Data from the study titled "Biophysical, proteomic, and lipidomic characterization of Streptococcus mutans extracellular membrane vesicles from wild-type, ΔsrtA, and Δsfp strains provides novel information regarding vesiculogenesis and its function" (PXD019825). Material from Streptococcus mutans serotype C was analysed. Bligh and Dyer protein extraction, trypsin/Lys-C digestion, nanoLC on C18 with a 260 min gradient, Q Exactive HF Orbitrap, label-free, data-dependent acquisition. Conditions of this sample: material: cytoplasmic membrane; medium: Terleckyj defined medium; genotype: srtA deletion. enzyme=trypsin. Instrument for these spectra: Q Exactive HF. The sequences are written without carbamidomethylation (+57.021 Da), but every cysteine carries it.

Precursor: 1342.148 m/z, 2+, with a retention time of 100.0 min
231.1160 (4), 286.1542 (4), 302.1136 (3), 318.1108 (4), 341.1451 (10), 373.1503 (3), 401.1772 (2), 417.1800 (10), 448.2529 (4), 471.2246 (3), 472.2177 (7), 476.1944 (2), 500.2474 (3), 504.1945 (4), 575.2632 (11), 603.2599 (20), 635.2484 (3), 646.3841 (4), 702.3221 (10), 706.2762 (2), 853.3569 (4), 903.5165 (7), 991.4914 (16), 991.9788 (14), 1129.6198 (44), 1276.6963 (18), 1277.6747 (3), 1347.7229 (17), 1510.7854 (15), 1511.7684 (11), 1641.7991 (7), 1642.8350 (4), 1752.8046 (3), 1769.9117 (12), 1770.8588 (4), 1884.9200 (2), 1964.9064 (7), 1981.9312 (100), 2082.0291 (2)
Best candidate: VMADWVPDQMYAFPEKEVVTATR
Posterior probability: 99%
Other candidates: none
PTMs: none
Theoretical neutral mass: 2682.2822 Da
Matched intensity: 85%
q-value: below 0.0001
From protein: Glucosyltransferase-I (gtfB, P08987)
Taxon: Streptococcus mutans
Observed mass: 2682.281 Da
Residues the ladder does not order: V1-M2, A3-D4, P14-E15, K16-E17, T20-R23
Marked peaks:
231.1160 → b(2)
286.1542 → int WV
302.1136 → int DW
318.1108 → int MAD
341.1451 → int PDQ
373.1503 → int ADW
417.1800 → b(4)
448.2529 → y(4)
472.2177 → int ADWV
504.1945 → int MADW
575.2632 → a(5)
603.2599 → b(5)
635.2484 → int PDQMY
646.3841 → y(6)
702.3221 → b(6)
903.5165 → y(8)
991.4914 → y(17)++
1129.6198 → y(10)
1276.6963 → y(11)
1347.7229 → y(12)
1510.7854 → y(13)
1641.7991 → y(14)
1769.9117 → y(15)
1884.9200 → y(16)
1964.9064 → y(17)-NH3
1981.9312 → y(17)